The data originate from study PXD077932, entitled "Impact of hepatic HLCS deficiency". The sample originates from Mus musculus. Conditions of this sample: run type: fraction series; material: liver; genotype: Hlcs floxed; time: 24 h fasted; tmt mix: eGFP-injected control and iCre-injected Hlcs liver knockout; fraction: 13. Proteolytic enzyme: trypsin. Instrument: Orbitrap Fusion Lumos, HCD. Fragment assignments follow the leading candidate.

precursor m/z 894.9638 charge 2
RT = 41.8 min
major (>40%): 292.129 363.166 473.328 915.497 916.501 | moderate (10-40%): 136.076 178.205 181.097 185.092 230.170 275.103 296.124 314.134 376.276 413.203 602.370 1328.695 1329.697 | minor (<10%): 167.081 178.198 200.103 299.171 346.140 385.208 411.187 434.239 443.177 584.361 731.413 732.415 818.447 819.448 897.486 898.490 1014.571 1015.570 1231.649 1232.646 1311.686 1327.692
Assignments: y1 at 376.276, y2 at 473.328, y3 at 602.370, y4 at 731.413, y5 at 818.447, y6 at 915.497, y7 at 1014.571, y10 at 1327.692, b2 at 292.129, b3 at 363.166, y3-H2O at 584.361, y6-H2O at 897.486, b2-NH3 at 275.103, b3-NH3 at 346.140, int. PS-H2O at 167.081, int. PS at 185.092, int. QA at 200.103, int. PSE-H2O at 296.124, int. QAV at 299.171, int. PSE at 314.134, int. VPSE at 413.203, int. PSEE at 443.177, imm. Y at 136.076, whole tag at 230.170, y5 iso1 at 819.448
Peptide candidates:
1. YQAVPSEVPSEEPK[+229.1629] - almost certain
PTMs: a TMT 6/10/11-plex tag on K14 | Formula: C77[13C]4H126N17[15N]O27 | Calculated mass: 1787.9144 Da | Error: -0.8 ppm | Explained intensity: 71% | Bonds covered: 10 of 13 | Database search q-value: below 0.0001 | Organism: Mus musculus | Order taken from the database: Y1-Q2, P5-E7